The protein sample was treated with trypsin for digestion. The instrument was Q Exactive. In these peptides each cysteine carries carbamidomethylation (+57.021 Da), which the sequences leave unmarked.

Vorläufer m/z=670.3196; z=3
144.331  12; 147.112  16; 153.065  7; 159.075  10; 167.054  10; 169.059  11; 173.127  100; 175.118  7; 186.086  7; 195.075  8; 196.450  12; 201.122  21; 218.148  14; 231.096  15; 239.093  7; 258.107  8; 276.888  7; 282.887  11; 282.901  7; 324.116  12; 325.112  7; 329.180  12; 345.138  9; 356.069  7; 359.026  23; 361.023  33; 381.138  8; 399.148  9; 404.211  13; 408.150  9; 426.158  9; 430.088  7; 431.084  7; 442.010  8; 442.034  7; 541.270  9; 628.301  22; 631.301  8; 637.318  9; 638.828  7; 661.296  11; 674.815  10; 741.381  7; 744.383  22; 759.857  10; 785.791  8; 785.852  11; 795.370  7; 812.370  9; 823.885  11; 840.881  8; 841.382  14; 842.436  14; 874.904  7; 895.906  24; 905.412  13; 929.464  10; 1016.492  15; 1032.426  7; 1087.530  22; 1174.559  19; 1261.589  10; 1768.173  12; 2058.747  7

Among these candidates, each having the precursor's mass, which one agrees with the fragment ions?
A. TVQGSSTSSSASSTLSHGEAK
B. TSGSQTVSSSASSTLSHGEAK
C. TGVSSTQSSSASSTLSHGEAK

A. b and y ions matched: 18 for A, 14 for B and 15 for C.

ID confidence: very strong
Explained peaks: {"y1": 147.112, "internal SA": 159.075, "a2": 173.127, "internal QG": 186.086, "b2": 201.122, "y2": 218.148, "internal GEA": 258.107, "b3": 329.180, "y4": 404.211, "y5": 541.270, "y6": 628.301, "y13++": 631.301, "y14++": 674.815, "y7": 741.381, "y17++": 812.370, "y18++": 840.881, "y18++ isotope": 841.382, "y8": 842.436, "y19-H2O++": 895.906, "y9": 929.464, "y10": 1016.492, "y11": 1087.530, "y12": 1174.559, "y13": 1261.589}